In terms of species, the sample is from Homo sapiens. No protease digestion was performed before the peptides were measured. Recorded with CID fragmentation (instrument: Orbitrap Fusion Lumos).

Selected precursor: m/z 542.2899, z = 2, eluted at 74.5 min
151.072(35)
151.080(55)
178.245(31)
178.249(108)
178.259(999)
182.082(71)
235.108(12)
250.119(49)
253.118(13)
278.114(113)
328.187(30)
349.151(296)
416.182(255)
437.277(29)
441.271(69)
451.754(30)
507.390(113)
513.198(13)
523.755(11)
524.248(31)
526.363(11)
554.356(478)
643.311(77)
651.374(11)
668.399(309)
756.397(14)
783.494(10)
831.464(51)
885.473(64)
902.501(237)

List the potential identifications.
VEVLLNYAY
Conf.: secure, 99%

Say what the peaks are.
182.082 [y1]; 235.108 [y2-H2O]; 250.119 [internal-NY-CO]; 253.118 [y2]; 278.114 [internal-NY]; 328.187 [b3]; 349.151 [internal-NYA]; 416.182 [y3]; 441.271 [b4]; 513.198 [y4-NH3]; 526.363 [a5]; 554.356 [b5]; 643.311 [y5]; 651.374 [b6-NH3]; 668.399 [b6]; 756.397 [y6]; 831.464 [b7]; 885.473 [b8-NH3]; 902.501 [b8]

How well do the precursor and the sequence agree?
Theoretical m/z 542.2897; mass error +0.4 ppm.

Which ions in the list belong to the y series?
y1, y2, y3, y5 and y6.